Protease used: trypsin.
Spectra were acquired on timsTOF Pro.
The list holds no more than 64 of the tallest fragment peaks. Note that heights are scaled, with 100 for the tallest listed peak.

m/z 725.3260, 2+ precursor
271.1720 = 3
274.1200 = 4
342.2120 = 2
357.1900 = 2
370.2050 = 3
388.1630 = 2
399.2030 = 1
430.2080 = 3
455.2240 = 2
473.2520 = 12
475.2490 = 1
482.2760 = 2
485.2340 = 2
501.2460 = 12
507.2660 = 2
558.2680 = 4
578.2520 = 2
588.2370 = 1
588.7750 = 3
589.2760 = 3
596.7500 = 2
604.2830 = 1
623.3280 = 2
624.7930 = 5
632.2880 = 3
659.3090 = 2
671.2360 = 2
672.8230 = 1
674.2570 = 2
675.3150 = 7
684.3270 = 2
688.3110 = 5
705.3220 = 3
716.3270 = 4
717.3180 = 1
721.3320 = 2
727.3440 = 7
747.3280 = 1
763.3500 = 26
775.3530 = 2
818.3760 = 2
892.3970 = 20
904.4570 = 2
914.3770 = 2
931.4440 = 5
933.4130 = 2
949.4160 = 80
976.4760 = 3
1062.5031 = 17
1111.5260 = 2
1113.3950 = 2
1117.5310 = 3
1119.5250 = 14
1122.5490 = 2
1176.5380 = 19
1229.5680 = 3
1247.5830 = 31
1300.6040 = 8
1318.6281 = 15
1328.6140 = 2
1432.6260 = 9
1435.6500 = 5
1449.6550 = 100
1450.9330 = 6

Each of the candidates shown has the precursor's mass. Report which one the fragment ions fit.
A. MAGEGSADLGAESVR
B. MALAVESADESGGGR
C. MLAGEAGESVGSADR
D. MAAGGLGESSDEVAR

Answer: D
Per candidate, the matched b and y ions number 2 for A, 2 for B, 1 for C and 13 for D.

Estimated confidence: fairly high
Peak annotations: 1449.6550 [p+] | 949.4160 [y9+] | 1247.5830 [y13+] | 763.3500 [y7+] | 892.3970 [y8+] | 1176.5380 [y12+] | 1062.5031 [y10+] | 1318.6281 [y14+] | 1119.5250 [y11+] | 501.2460 [b6+] | 473.2520 [a6+] | 1300.6040 [y14-H2O+] | 558.2680 [b7+] | 716.3270 [p-H2O++] | 274.1200 [b3+] | 589.2760 [y12++ isotope] | 1229.5680 [y13-H2O+] | 588.7750 [y12++] | 388.1630 [b5+]